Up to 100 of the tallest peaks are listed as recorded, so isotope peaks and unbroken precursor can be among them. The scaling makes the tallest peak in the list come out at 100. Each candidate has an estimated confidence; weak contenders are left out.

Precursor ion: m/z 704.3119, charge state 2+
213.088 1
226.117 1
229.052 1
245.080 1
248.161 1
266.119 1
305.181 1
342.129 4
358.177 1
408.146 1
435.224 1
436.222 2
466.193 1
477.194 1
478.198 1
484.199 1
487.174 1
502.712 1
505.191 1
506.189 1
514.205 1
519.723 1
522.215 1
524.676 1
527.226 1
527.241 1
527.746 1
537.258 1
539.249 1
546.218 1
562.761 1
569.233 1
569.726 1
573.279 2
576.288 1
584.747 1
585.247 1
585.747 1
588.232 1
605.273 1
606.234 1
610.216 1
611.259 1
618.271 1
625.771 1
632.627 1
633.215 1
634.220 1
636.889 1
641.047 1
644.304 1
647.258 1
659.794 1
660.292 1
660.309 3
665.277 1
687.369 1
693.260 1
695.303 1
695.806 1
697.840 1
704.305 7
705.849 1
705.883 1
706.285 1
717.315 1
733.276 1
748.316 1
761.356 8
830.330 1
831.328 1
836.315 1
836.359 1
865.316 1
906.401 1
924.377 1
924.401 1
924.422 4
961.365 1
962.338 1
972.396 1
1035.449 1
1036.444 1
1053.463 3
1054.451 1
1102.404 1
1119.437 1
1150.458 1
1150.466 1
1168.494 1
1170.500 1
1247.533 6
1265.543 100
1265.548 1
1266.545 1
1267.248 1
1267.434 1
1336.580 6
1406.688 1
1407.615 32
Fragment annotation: 248.161 (y2), 305.181 (y3), 342.129 (PDE internal), 436.222 (y4), 466.193 (b5-H2O), 484.199 (b5), 505.191 (PDEY internal), 527.241 (y9 2+), 527.746 (y9 2+ M+1), 573.279 (y5), 584.747 (y10 2+), 585.247 (y10 2+ M+1), 585.747 (y10 2+ M+2), 647.258 (b6), 659.794 (y12-H2O 2+), 660.292 (y12-H2O 2+ M+1), 660.309 (y6), 695.303 (parent-H2O 2+), 695.806 (parent-NH3 2+), 748.316 (b7), 761.356 (y7), 906.401 (y8-H2O), 924.422 (y8), 972.396 (b9), 1035.449 (y9-H2O), 1036.444 (y9-H2O M+1), 1053.463 (y9), 1150.466 (y10-H2O), 1168.494 (y10), 1247.533 (y11-H2O), 1265.548 (y11), 1266.545 (y11 M+1), 1336.580 (y12), 1407.615 (parent)
Possible peptides:
1. AAPDEYTSHMGTK [0.99]
PTMs: none; Formula: C59H90N16O22S; Precursor mass error: -3.1 ppm; Source protein: Beta-ketoacyl-[acyl-carrier-protein] synthase III (fabH, B2UPJ0); Residues: 56-68; Order not fixed by the main ion series: T12-K13

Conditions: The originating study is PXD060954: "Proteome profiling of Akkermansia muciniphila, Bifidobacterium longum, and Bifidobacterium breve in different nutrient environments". Sample organism: Akkermansia muciniphila ATCC BAA-835. Experimental condition: strain: ATCC BAA-835; treatment: monoculture; medium: BHI base medium; material: cell pellet; time: 24 h. Proteins were digested with trypsin. Instrument | timsTOF Pro.